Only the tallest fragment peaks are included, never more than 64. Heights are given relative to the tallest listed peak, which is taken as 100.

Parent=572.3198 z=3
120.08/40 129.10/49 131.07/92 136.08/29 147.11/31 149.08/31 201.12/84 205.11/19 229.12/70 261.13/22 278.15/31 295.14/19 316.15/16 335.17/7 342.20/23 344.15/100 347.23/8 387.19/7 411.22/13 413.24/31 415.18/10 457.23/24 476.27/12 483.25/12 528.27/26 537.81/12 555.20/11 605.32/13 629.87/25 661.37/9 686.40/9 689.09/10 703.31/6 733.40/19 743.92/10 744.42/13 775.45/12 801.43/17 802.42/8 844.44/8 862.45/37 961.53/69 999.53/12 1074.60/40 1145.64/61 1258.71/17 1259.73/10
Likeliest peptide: IDDIIAIVEKEESIK
Probability: 99%
PTMs: none
Formula: C76H131N17O27
Backbone bonds with an ion: 13 of 14
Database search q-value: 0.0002
Protein match: Uncharacterized protein (PF3D7_1026000, Q8IJE1)
Species: Plasmodium falciparum
Precursor neutral mass: 1713.938 Da
Identified fragments:
y1: 147.11
y3: 347.23
y4: 476.27
y5: 605.32
y6: 733.40
y7: 862.45
y8: 961.53
y9: 1074.60
y9 2+: 537.81
y10: 1145.64
y11: 1258.71
y11 2+: 629.87
y12 2+: 686.40
y13 2+: 743.92
y14 2+: 801.43
b2: 229.12
b3: 344.15
b4: 457.23
y1-H2O: 129.10
y7-H2O: 844.44
a2: 201.12
a3: 316.15
int(DII): 342.20
int(DIIA): 413.24
y13 2+ iso1: 744.42

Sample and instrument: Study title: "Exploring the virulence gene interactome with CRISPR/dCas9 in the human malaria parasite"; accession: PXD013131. organism=Plasmodium falciparum 3D7. Experimental condition: strain: 3D7. Enzymatic digestion was performed using trypsin. Mass spectrometer: Q Exactive HF-X. Fragmentation method: HCD.